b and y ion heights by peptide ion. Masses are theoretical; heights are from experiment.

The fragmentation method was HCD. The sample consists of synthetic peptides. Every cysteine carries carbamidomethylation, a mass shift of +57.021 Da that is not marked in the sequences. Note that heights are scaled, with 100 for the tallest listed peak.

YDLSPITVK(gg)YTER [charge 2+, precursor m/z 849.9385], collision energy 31
175.119	7	y1
279.098	31	b2
304.162	3	y2
392.182	13	b3
405.209	4	y3
479.214	10	b4
505.767	3	y7(2+)
568.273	11	y4
576.266	3	b5
610.835	48	y9(2+)
654.351	11	y10(2+)
810.410	25	y5
909.479	18	y6
1010.527	59	y7
1123.611	12	y8
1220.663	100	y9
1307.695	22	y10
1420.779	4	y11

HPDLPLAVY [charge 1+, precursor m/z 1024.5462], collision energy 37
182.081	5	y1
235.119	100	b2
281.150	3	y2
350.146	32	b3
352.187	3	y3
463.230	46	b4
560.283	5	b5
562.324	5	y5
744.404	3	b7

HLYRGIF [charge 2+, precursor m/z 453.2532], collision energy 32
166.086	12	y1
251.150	33	b2
285.661	5	b4(2+)
314.172	9	b5(2+)
370.714	8	b6(2+)
492.293	5	y4
627.336	3	b5
655.356	87	y5
740.420	4	b6
768.440	100	y6

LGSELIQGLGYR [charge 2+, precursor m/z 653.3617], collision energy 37
171.113	31	b2
175.119	23	y1
258.145	18	b3
338.182	8	y2
387.187	36	b4
395.204	27	y3
500.271	11	b5
508.288	10	y4
565.309	80	y5
693.368	100	y6
806.452	90	y7
919.536	42	y8
1048.579	12	y9
1135.611	10	y10
1192.632	24	y11

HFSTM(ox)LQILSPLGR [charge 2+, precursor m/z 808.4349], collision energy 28
175.119	6	y1
232.140	5	y2
285.135	100	b2
372.167	10	b3
442.277	28	y4
473.214	5	b4
529.309	36	y5
620.250	7	b5
642.393	25	y6
733.334	9	b6
739.905	7	y13(2+)
755.477	19	y7
861.392	8	b7
883.536	24	y8
974.476	11	b8
996.620	14	y9
1087.560	15	b9
1143.655	5	y10
1174.593	11	b10
1244.703	10	y11
1331.735	52	y12
1478.804	11	y13

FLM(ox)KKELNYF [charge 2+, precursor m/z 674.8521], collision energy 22
166.086	15	y1
261.160	17	b2
329.150	27	y2
408.195	6	b3
510.781	15	b8(2+)
544.776	29	y8(2+)
592.313	100	b9(2+)
601.318	21	y9(2+)
813.414	12	y6
906.512	10	b7
941.509	8	y7
1020.555	15	b8
1088.544	12	y8

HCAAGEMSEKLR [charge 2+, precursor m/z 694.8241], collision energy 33
175.119	11	y1
298.097	74	b2
369.134	15	b3
416.298	8	y3
440.171	13	b4
497.193	3	b5
510.761	4	y9(2+)
546.279	3	y10(2+)
626.295	21	y11(2+)
632.373	7	y5
763.413	14	y6
892.456	9	y7
949.477	35	y8
973.350	3	b9
1020.514	49	y9
1091.551	100	y10
1251.582	62	y11

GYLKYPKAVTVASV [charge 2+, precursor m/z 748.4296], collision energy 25
118.086	11	y1
205.118	47	y2
221.092	44	b2
276.155	17	y3
334.176	30	b3
462.271	33	b4
581.845	26	y11(2+)
610.856	38	b11(2+)
625.334	67	b5
638.387	18	y12(2+)
646.377	100	y7
689.890	90	b13(2+)
850.482	18	b7
871.525	74	y9
1020.588	28	b9
1034.588	37	y10
1121.635	17	b10
1220.704	21	b11
1291.741	32	b12

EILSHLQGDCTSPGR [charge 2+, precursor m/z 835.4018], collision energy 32
175.119	12	y1
232.140	5	y2
243.134	31	b2
329.193	24	y3
356.218	6	b3
416.225	12	y4
517.273	5	y5
580.309	24	b5
614.280	53	y11(2+)
657.796	45	y12(2+)
677.304	33	y6
693.393	26	b6
714.338	37	y13(2+)
770.880	12	y14(2+)
792.331	12	y7
821.452	13	b7
849.352	63	y8
977.411	100	y9
993.500	6	b9
1090.495	86	y10
1227.553	32	y11
1314.586	29	y12
1341.610	4	b12
1427.670	5	y13

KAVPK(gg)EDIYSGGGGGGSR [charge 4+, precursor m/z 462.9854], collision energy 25
160.090	4	y3(2+)
175.119	3	y1
188.601	27	y4(2+)
200.139	6	b2
217.111	45	y5(2+)
245.622	37	y6(2+)
262.151	16	y2
274.133	16	y7(2+)
299.208	100	b3
302.644	10	y8(2+)
319.172	62	y3
319.703	4	b5(2+)
346.160	6	y9(2+)
376.194	91	y4
396.261	5	b4
415.887	2	b10(3+)
427.691	8	y10(2+)
433.215	69	y5
434.894	2	b11(3+)
441.738	6	b7(2+)
453.902	3	b12(3+)
490.237	40	y6
498.280	7	b8(2+)
547.258	29	y7
579.811	5	b9(2+)
604.280	39	y8
623.327	6	b10(2+)
651.838	10	b11(2+)
680.349	10	b12(2+)
691.312	25	y9
708.859	12	b13(2+)
854.375	3	y10
882.468	5	b7
995.552	7	b8